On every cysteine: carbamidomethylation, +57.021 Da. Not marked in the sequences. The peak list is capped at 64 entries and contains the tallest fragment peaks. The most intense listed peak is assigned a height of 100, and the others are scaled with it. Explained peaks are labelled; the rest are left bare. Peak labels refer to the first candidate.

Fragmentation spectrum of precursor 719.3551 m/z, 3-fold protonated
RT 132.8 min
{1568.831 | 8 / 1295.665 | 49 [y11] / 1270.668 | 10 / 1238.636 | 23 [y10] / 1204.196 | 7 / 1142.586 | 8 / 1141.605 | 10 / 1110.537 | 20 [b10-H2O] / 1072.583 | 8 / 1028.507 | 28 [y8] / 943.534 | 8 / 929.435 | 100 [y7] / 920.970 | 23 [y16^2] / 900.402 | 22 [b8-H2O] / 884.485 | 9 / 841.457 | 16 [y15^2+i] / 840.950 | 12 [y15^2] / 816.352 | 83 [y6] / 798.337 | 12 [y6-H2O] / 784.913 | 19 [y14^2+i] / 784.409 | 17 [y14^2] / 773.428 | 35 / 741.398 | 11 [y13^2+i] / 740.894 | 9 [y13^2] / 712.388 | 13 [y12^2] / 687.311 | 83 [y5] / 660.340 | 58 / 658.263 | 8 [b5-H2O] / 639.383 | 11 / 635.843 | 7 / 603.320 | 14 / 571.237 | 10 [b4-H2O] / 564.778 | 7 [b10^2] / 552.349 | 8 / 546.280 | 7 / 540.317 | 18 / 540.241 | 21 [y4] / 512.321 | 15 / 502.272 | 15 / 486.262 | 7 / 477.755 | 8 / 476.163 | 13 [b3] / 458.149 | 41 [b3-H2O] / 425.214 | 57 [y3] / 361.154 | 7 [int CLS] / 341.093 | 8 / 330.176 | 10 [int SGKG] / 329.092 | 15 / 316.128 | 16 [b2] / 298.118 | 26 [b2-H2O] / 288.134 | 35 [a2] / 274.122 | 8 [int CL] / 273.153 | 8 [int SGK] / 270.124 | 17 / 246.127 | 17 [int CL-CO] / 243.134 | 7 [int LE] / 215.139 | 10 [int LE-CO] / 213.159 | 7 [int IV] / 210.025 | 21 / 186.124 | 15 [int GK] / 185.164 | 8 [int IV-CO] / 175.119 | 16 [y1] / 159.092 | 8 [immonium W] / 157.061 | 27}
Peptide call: EWCLSGKGPIVLEFDSYR [confident]
PTMs: only the fixed ones
Elemental formula: C98H146N24O29S
Calculated mass: 2155.0408 Da
Precursor error: +1.2 ppm
Bonds covered: 14 of 17
Measured neutral mass: 2155.043 Da
Likely interfering peptide: KTAQELNVSLEGIIGTGGGVGR, 3+, precursor 719.39. Ions: 502.272 [y6], 603.320 [y7], 660.340 [y8], 773.428 [y9], 884.485 [b8], 943.534 [y11], 1270.668 [b12]

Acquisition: Species listed for the study: Leishmania tarentolae and Trypanosoma cruzi cruzi. Proteins were proteolysed with trypsin. The mass spectrometer used for acquisition was Q Exactive.